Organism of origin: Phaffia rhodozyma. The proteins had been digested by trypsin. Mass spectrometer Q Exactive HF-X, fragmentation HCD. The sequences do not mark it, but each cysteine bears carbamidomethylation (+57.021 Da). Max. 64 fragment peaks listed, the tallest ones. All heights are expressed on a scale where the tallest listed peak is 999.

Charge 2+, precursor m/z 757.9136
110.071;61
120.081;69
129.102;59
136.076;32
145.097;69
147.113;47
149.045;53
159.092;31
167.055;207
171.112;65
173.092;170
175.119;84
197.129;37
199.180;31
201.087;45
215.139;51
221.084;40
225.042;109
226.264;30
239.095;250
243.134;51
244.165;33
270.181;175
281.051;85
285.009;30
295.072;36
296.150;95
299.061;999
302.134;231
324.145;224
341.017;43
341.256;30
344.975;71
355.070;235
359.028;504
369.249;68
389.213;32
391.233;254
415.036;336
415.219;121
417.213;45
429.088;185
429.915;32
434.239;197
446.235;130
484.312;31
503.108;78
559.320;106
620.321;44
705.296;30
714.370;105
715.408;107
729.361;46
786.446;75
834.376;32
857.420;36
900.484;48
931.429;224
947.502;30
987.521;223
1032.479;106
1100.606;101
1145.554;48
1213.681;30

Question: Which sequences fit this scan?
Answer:
#1 TAELLSNAGVLGNQK	99%

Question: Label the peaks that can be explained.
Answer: y1-H2O at 129.102; a2 at 145.097; y1 at 147.113; b2 at 173.092; internal GVL at 270.181; b3 at 302.134; y3 at 389.213; b4 at 415.219; y4 at 446.235; y5 at 559.320; y7 at 715.408; y8 at 786.446; y9 at 900.484; y10 at 987.521; y11 at 1100.606; y12 at 1213.681

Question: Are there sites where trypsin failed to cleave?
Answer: No missed sites.

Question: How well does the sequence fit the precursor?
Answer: Using the theoretical m/z of 757.9123, one obtains an error of +1.7 ppm.